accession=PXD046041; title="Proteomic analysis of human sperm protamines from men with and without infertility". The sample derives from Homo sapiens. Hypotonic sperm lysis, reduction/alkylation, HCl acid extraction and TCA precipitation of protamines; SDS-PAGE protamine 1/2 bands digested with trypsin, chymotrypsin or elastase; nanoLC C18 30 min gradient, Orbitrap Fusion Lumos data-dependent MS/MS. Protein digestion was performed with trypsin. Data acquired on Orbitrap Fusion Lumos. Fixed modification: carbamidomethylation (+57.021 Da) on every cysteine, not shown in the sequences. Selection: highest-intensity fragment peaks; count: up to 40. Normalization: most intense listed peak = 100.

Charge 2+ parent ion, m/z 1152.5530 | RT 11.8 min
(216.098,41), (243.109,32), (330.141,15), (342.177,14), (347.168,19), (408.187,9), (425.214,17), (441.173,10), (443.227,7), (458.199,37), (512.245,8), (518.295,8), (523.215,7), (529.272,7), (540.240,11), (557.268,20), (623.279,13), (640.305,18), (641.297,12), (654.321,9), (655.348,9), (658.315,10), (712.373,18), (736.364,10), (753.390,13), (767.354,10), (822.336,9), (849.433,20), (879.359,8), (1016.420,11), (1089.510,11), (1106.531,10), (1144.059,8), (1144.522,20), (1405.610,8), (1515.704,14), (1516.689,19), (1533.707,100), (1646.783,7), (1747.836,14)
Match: SQNQVTIPSQDQEHGHKENK
Probability correct: 99%
Runners-up: none in contention
Elemental formula: C94H150N32O36
Mass error: +1.0 ppm
Protein's organism: Homo sapiens
Order not shown by the fragments: S1-Q2, P8-D11, Q12-E13, K17-K20
Ions assigned: {"y13": 1533.707, "b2": 216.098, "b4": 458.199, "QN internal": 243.109, "b5": 557.268, "y7": 849.433, "y13-NH3": 1516.689, "b6-H2O": 640.305, "y6": 712.373, "b3": 330.141, "NQV internal": 342.177, "y13-H2O": 1515.704, "y15": 1747.836, "b7-H2O": 753.390, "y9-NH3": 1089.510, "b5-NH3": 540.240, "y9": 1106.531, "y13++": 767.354, "b4-NH3": 441.173, "b6": 658.315, "y5": 655.348, "y4": 518.295, "NQVT internal": 443.227, "a5": 529.272, "y14": 1646.783}